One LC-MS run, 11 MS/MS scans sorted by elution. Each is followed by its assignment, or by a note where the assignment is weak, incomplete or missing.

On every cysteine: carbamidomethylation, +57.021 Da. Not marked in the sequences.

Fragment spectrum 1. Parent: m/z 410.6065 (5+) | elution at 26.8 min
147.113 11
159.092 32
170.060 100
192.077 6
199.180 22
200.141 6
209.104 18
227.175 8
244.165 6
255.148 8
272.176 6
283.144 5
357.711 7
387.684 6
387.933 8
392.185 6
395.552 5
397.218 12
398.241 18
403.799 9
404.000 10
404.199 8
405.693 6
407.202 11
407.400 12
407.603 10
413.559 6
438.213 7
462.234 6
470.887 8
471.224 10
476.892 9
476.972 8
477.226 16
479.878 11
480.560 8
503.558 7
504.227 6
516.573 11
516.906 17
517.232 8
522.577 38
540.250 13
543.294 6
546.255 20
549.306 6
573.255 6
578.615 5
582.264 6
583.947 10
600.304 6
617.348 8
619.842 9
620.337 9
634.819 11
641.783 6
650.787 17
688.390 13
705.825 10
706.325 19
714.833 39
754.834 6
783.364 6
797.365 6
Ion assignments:
147.113  y1 +K
600.304  y4 +CRH
634.819  y10^2
714.833  y11^2 +C
476.892  y11^3
783.364  y12^2 +H
522.577  y12^3
546.255  y13^3 +A
583.947  y14^3 +L
705.825  y11-H2O^2
706.325  y11-NH3^2
272.176  a2
407.202  prec-NH3^5
159.092  immonium W
407.400  prec-NH3^5 13C
407.603  prec-NH3^5 13C2
477.226  y11^3 13C
Candidates, best first: {"WLLAHCGRPQTECRHK": "fairly confident"}
PTMs: only the fixed ones | Theoretical neutral mass: 2047.9945 Da | Error: +0.8 ppm | Cleavages seen: 7 of 15 | From protein: DNA-dependent protein kinase catalytic subunit (PRKDC, P78527) | Taxon: Homo sapiens | Order not fixed by the main ion series: W1-L2, G7-E12, C13-H15

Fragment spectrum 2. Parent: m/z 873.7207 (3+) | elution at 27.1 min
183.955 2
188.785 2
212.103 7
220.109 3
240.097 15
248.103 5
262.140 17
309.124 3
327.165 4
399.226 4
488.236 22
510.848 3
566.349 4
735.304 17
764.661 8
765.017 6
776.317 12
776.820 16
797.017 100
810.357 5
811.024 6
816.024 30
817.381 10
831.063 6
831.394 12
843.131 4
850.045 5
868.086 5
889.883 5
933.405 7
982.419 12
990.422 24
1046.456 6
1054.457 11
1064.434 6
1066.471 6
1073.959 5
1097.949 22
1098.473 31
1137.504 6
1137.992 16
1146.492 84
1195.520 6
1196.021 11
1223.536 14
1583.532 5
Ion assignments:
262.140  y2 +DK
488.236  y4 +PE
735.304  y6 +CS
776.317  y15^2
889.883  y17^2 +NI
933.405  y18^2 +S
990.422  y19^2 +N
1054.457  y20^2 +Q
1097.949  y21^2 +S
1146.492  y22^2 +P
797.017  y23^3 +P
1223.536  y24^2 +G
816.024  y24^3
327.165  b4
1137.504  y22-H2O^2
1137.992  y22-NH3^2
212.103  b3-H2O
776.820  y15^2 13C
Candidates, best first: {"ATGPPSQNSNIGTGRGSEGDCSPEDK at M+1": "fairly confident"}
PTMs: only the fixed ones | Theoretical neutral mass: 2617.1311 Da | Cleavages seen: 12 of 25 | From protein: G patch domain-containing protein 8 (GPATCH8, Q9UKJ3) | Taxon: Homo sapiens | Order not fixed by the main ion series: A1-T2, N10-I11, G12-D20, C21-S22, P23-E24, D25-K26

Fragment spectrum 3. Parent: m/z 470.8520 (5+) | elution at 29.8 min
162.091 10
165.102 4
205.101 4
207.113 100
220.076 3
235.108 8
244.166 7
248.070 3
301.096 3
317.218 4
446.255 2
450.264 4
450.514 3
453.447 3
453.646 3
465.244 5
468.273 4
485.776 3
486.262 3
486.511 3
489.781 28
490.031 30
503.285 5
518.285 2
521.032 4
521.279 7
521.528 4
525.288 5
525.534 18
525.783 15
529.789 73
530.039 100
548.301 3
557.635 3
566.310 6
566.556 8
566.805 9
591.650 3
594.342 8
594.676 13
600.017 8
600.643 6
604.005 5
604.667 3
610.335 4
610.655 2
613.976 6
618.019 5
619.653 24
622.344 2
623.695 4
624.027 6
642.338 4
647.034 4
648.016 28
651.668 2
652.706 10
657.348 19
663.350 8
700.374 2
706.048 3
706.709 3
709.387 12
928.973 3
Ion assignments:
317.218  y3 +GIK
600.017  y15^3
623.695  y16^3 +A
652.706  y17^3 +S
706.048  y18^3 +C
453.447  y19^5 +F
235.108  b2 +SF
207.113  a2
453.646  y19^5 13C
624.027  y16^3 13C
Candidates, best first: {"SFCSAPSLRRHVRVNHEGIK": "fairly confident"}
PTMs: only the fixed ones | Theoretical neutral mass: 2349.2237 Da | Error: -0.0 ppm | Cleavages seen: 6 of 19 | From protein: Zinc finger protein 687 (ZNF687, Q8N1G0) | Taxon: Homo sapiens | Order not fixed by the main ion series: P6-E17, G18-K20

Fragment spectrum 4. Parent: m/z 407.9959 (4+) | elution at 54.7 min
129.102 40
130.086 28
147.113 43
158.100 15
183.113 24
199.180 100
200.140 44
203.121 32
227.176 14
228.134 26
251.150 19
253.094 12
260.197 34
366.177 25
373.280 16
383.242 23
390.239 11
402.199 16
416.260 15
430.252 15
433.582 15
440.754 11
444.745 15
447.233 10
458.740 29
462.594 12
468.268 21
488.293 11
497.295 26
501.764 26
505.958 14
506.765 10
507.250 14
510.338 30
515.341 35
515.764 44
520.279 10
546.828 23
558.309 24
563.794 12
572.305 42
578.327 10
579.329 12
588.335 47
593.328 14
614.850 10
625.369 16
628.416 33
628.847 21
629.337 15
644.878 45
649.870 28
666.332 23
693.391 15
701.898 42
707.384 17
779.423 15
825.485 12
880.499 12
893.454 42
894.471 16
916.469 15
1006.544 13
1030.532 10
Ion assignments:
147.113  y1 +K
260.197  y2 +L
373.280  y3 +L
510.338  y4 +H
625.369  y5 +D
825.485  y7 +SL
588.335  y10^2 +GRH
644.878  y11^2 +L
430.252  y11^3
701.898  y12^2 +N
468.268  y12^3
505.958  y13^3 +L
227.176  b2 +LL
628.847  b11^2
129.102  y1-H2O
130.086  y1-NH3
579.329  y10-H2O^2
693.391  y12-NH3^2
199.180  a2
366.177  int. LDH
Candidates, best first: {"LLNLGRHSLDHLLK": "confident"}
PTMs: none | Theoretical neutral mass: 1627.9522 Da | Error: +1.4 ppm | Cleavages seen: 10 of 13 | From protein: Exosome complex component 10 (EXOSC10, Q01780) | Taxon: Homo sapiens | Order not fixed by the main ion series: G5-H7, S8-L9

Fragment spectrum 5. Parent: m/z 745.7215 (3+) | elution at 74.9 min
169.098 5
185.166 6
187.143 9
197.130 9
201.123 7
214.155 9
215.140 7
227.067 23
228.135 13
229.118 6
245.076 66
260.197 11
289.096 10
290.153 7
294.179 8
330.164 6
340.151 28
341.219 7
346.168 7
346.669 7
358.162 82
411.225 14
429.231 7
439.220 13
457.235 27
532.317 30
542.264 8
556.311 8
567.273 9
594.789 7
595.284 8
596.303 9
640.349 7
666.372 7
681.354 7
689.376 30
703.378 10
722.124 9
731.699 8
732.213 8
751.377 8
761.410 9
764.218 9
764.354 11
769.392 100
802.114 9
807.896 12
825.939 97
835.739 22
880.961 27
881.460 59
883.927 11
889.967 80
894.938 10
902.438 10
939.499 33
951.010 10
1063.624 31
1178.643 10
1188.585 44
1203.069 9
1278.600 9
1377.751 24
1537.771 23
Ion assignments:
260.197  y2 +LK
1063.624  y9
532.317  y9^2
1178.643  y10 +D
1377.751  y13 +GAA
689.376  y13^2
1537.771  y14 +C
769.392  y14^2
825.939  y15^2 +I
889.967  y16^2 +Q
939.499  y17^2 +V
245.076  b2 +ED
358.162  b3 +L
457.235  b4 +V
880.961  y16-H2O^2
881.460  y16-NH3^2
227.067  b2-H2O
340.151  b3-H2O
439.220  b4-H2O
567.273  b5-H2O
681.354  b6-NH3
330.164  a3
201.123  int. SL
228.135  int. VQ
229.118  int. DL
289.096  int. CGA
341.219  int. LVQ
Candidates, best first: {"EDLVQICGAADGIRLYNSLK": "fairly confident"}
PTMs: only the fixed ones | Theoretical neutral mass: 2234.1365 Da | Error: +2.8 ppm | Cleavages seen: 9 of 19 | From protein: Upstream-binding protein 1 (UBP1, Q9NZI7) | Taxon: Homo sapiens | Order not fixed by the main ion series: E1-D2, G8-A10, G12-S18, L19-K20

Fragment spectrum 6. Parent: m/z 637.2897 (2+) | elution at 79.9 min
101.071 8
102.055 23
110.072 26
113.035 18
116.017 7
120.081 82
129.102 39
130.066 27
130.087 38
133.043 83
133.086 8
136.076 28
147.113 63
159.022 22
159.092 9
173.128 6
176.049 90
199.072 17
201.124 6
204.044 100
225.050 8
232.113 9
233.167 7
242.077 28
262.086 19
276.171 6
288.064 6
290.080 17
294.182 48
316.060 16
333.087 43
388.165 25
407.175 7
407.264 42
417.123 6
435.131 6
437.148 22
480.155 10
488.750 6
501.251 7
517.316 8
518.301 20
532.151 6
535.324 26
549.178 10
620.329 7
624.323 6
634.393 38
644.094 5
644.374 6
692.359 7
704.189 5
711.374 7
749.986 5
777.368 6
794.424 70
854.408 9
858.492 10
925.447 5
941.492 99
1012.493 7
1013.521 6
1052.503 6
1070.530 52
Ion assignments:
147.113  y1 +K
294.182  y2 +F
407.264  y3 +L
535.324  y4 +Q
634.393  y5 +V
794.424  y6 +C
941.492  y7 +F
1070.530  y8 +E
204.044  b1 +[Carbamyl]-C
333.087  b2 +E
480.155  b3 +F
129.102  y1-H2O
130.087  y1-NH3
276.171  y2-H2O
517.316  y4-H2O
518.301  y4-NH3
176.049  a1
388.165  int. CVQ
407.175  int. FCV
437.148  int. EFC
501.251  int. CVQL
101.071  immonium Q
102.055  immonium E
120.081  immonium F
133.043  immonium C(cam)
Candidates, best first: {"[Carbamyl]-CEFCVQLFK": "confident"}
PTMs: carbamylation on the N-terminus | Theoretical neutral mass: 1272.5631 Da | Error: +1.4 ppm | Cleavages seen: 8 of 8 | From protein: PR domain zinc finger protein 2 (PRDM2, Q13029) | Taxon: Homo sapiens | Order not fixed by the main ion series: none

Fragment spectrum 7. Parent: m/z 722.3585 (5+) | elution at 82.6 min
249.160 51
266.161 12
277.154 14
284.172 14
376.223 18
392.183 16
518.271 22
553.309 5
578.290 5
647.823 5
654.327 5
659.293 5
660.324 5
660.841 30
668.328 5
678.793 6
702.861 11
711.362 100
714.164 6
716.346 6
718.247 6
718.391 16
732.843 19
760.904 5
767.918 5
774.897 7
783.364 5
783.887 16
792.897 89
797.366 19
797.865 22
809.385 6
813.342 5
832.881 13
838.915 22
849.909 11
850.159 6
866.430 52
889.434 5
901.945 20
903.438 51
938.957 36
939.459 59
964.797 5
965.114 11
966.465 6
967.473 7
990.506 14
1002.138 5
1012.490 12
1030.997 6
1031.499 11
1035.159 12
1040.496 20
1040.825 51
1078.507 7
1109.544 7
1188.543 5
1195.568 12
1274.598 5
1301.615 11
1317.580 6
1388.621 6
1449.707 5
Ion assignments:
284.172  y2 +HK
518.271  y4 +SF
718.391  y6 +TV
660.841  y11^2
711.362  y12^2 +T
792.897  y13^2 +Y
866.430  y14^2 +F
901.945  y15^2 +A
966.465  y16^2 +E
1030.997  y17^2 +E
1002.138  y26^3
1040.496  y27^3 +D
376.223  b3 +VLY
838.915  b15^2
903.438  b16^2 +E
938.957  b17^2 +A
1012.490  b18^2 +F
266.161  y2-H2O
702.861  y12-NH3^2
783.887  y13-H2O^2
249.160  int. LY-CO
277.154  int. LY
392.183  int. YID
939.459  b17^2 13C
1031.499  y17^2 13C
1040.825  y27^3 13C
Candidates, best first: {"VLYIDIDIHHGDGVEEAFYTTDRVMTVSFHK": "fairly confident"}
PTMs: none | Theoretical neutral mass: 3606.7453 Da | Error: +3.0 ppm | Cleavages seen: 13 of 30 | Order not fixed by the main ion series: V1-Y3, I6-V14, T21-M25, T26-V27, S28-F29, H30-K31

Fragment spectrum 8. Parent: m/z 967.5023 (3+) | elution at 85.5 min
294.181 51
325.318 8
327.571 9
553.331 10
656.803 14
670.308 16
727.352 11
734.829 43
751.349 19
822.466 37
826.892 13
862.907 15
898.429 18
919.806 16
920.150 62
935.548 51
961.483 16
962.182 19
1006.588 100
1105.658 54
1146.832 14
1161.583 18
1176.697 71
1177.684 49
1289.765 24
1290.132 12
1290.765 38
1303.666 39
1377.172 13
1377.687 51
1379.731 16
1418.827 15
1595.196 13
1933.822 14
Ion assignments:
294.181  y2 +FK
822.466  y6
935.548  y7 +L
1006.588  y8 +A
1105.658  y9 +V
553.331  y9^2
1176.697  y10 +A
1289.765  y11 +L
1418.827  y12 +E
919.806  y24^3
1303.666  b24^2
961.483  prec-NH3^3
1290.765  y11 13C
Candidates, best first: {"AAPGSQRYSQTGNYELAVALSRWVFK at M+1": "leaning"}

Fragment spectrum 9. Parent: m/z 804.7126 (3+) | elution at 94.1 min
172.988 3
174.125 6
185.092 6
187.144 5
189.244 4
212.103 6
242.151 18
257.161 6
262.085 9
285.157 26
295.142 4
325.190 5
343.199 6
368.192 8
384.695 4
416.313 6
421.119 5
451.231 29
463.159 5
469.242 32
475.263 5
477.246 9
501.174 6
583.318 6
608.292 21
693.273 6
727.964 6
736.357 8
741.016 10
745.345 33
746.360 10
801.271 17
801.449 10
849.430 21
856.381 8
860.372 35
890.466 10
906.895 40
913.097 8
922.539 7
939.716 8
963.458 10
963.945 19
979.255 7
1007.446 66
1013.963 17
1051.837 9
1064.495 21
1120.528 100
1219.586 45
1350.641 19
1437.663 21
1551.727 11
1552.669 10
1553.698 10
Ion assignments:
477.246  y4
608.292  y5 +M
745.345  y6 +H
860.372  y7 +D
1007.446  y8 +F
1120.528  y9 +L
1219.586  y10 +V
1350.641  y11 +M
1437.663  y12 +S
1551.727  y13 +N
856.381  y14^2 +C
906.895  y15^2 +T
963.458  y16^2 +L
1013.963  y17^2 +T
1064.495  y18^2 +T
285.157  b2 +[Carbamyl]-LQ
368.192  b3-H2O
469.242  b4-H2O
583.318  b5-NH3
257.161  a2
262.085  int. TC
463.159  int. TCNS
Candidates, best first: {"[Carbamyl]-LQTTLTCNSMVLFDHMGCLK": "confident"}
PTMs: carbamylation on the N-terminus | Theoretical neutral mass: 2411.1106 Da | Error: +2.2 ppm | Cleavages seen: 15 of 19 | From protein: DNA topoisomerase 2-beta (TOP2B, Q02880) | Taxon: Homo sapiens | Order not fixed by the main ion series: L1-Q2, G17-K20

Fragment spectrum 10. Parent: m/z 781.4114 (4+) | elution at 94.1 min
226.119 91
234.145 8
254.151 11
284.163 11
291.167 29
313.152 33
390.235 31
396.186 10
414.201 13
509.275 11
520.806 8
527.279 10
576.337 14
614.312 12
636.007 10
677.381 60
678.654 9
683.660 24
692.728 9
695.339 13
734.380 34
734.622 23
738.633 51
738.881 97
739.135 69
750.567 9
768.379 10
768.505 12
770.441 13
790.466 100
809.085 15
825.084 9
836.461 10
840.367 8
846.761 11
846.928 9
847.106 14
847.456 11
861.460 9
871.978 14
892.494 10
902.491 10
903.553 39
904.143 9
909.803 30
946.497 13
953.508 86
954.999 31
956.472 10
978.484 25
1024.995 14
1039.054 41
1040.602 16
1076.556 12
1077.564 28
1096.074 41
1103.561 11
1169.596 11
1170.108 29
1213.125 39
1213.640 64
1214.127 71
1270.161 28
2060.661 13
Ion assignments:
234.145  y2 +SK
291.167  y3 +G
390.235  y4 +V
576.337  y6 +SV
677.381  y7 +T
790.466  y8 +L
903.553  y9 +I
520.806  y10^2 +H
836.461  y15^2
871.978  y16^2 +A
953.508  y17^2 +Y
636.007  y17^3
1096.074  y20^2 +DGI
1213.125  y22^2 +SF
809.085  y22^3
738.633  y27^4
1214.127  b22-H2O^2
313.152  int. PQS
414.201  int. PQST
614.312  int. PQSTIS
738.881  y27^4 13C
739.135  y27^4 13C2
Candidates, best first: {"GLPQSTISFDGIYANMRMVHILTSVVGSK at M+1": "fairly confident"}
PTMs: none | Theoretical neutral mass: 3120.6100 Da | Cleavages seen: 14 of 28 | From protein: Ataxin-2 (ATXN2, Q99700) | Taxon: Homo sapiens | Order not fixed by the main ion series: G1-L2, P3-I7, S8-F9, D10-I12, N15-V19, S24-V25, S28-K29

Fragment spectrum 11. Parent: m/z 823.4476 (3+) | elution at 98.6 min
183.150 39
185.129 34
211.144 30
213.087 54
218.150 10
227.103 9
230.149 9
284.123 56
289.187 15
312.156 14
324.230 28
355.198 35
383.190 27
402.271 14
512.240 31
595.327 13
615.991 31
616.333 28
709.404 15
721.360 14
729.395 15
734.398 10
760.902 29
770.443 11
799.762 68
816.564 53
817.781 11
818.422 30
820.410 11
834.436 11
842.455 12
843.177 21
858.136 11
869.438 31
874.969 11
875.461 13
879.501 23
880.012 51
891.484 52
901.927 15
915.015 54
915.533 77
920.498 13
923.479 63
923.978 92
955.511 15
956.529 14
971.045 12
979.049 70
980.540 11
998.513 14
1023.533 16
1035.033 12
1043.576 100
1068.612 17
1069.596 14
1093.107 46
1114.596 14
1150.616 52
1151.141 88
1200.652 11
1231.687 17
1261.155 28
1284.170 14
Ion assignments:
218.150  y2 +AK
289.187  y3 +A
402.271  y4 +L
879.501  y16^2
915.015  y17^2 +A
979.049  y18^2 +Q
1043.576  y19^2 +E
1093.107  y20^2 +V
1150.616  y21^2 +D
799.762  y22^3 +P
284.123  b3 +APD
383.190  b4 +V
512.240  b5 +E
355.198  a4
817.781  prec-NH3^3
312.156  int. PDV
Candidates, best first: {"APDVEQAIEVLTRSSLEVELAAK": "fairly confident"}
PTMs: none | Theoretical neutral mass: 2467.3170 Da | Error: +1.6 ppm | Cleavages seen: 10 of 22 | From protein: Homeobox protein cut-like 1 (CUX1, P39880) | Taxon: Homo sapiens | Order not fixed by the main ion series: I8-E19, A22-K23

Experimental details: Source organism: Homo sapiens. Proteolytic enzyme: trypsin. Which fragmentation method? HCD.